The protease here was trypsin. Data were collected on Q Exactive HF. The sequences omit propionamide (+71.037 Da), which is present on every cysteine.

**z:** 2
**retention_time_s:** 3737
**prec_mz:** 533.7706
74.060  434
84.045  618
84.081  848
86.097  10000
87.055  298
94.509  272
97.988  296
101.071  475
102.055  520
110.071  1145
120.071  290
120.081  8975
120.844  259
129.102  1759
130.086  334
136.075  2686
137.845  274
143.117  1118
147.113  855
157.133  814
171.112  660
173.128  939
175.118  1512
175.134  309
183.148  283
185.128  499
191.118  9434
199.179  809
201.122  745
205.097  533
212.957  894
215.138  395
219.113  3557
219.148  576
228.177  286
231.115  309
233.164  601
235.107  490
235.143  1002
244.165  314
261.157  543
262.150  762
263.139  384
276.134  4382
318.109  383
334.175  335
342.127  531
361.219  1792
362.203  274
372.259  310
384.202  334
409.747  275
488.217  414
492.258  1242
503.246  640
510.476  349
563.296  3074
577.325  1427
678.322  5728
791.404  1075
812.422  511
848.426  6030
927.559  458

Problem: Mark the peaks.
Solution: y1 = 175.12, y2 = 262.15, y3 = 361.22, y4 = 492.26, y5 = 563.30, y6 = 678.32, y7 = 791.40, y8 = 848.43, b2 = 219.11, b3 = 276.13, a2 = 191.12, internal GL-CO = 143.12, internal GL = 171.11, internal FG = 205.10, internal MV = 231.12, internal DAM = 318.11, imm L/I = 86.10, imm F = 120.08

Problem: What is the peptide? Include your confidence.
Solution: AFGLDAMVSR
Reliability: 99%

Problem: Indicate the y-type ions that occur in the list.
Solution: y1, y2, y3, y4, y5, y6, y7 and y8.

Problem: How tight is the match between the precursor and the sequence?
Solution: The calculated value is m/z 533.7711, and the resulting error is -1.0 ppm.

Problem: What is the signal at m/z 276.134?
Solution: The peak at m/z 276.134 comes from b3, that is, the first 3 residues (AFG), charge 1+.